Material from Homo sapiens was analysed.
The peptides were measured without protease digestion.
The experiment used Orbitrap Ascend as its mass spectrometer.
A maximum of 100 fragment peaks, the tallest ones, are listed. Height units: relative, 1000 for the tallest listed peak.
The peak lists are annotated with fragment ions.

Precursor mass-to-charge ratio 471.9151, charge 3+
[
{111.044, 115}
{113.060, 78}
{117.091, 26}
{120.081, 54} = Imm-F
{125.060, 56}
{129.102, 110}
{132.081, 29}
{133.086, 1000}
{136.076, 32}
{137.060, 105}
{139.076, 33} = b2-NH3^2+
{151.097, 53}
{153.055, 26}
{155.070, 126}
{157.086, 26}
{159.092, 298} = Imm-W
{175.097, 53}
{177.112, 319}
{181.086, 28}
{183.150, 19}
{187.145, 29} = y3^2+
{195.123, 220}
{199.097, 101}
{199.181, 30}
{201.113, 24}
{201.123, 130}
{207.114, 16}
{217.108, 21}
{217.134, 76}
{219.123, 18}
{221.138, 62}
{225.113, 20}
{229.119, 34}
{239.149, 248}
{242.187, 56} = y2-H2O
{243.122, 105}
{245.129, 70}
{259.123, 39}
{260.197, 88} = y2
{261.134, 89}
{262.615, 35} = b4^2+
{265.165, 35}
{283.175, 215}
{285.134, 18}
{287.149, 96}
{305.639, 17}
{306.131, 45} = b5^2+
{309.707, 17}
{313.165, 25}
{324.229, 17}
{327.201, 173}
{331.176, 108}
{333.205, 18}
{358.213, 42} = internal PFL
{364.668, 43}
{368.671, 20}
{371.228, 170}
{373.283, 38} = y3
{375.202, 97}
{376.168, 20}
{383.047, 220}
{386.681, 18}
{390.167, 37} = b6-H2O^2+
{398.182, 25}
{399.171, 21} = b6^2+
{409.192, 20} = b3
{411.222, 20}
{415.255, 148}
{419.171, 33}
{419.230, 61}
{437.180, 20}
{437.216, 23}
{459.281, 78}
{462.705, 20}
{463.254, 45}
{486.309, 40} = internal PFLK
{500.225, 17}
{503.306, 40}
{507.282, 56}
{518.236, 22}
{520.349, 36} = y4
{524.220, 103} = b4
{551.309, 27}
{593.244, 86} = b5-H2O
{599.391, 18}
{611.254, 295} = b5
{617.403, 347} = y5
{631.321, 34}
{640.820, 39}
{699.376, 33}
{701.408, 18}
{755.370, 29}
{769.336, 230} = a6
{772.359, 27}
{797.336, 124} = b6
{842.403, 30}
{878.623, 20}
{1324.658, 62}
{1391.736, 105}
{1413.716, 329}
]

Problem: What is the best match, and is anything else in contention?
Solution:
1. RHDDSWPFLKL (confidence 99%)